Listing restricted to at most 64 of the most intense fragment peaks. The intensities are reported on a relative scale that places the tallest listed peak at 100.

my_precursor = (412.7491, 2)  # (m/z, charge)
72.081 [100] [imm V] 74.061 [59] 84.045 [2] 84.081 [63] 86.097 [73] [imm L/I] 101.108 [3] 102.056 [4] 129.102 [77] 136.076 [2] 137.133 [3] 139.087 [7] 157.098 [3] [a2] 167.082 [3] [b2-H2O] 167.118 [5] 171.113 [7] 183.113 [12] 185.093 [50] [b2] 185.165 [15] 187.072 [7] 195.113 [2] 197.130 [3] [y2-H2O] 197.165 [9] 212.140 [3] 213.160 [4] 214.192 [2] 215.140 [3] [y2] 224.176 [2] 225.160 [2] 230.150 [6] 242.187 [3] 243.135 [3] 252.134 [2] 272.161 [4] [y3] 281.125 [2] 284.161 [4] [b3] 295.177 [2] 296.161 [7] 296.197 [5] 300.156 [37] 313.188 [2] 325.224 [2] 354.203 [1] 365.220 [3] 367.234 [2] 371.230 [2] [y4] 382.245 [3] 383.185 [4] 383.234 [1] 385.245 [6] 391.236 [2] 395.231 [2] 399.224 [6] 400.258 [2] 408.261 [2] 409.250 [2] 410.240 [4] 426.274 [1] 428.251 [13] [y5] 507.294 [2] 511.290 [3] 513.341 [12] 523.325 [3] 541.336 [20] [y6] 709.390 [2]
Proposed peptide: PSVLGVGPV - confident
Calculated mass: 823.4804 Da
Matched intensity: 40%
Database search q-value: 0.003
Protein match: Actin nucleation-promoting factor WASL (WASL, O00401)
Location: 363-371
Protein's organism: Homo sapiens
Observed mass: 823.484 Da
Order not shown by the fragments: P1-S2, P8-V9

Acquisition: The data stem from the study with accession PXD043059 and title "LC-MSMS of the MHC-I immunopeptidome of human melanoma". Taxon: Homo sapiens. Sample conditions: extract: MHC class I immunoprecipitated peptides. These peptides were analyzed without prior protease digestion. Instrument of acquisition: orbitrap.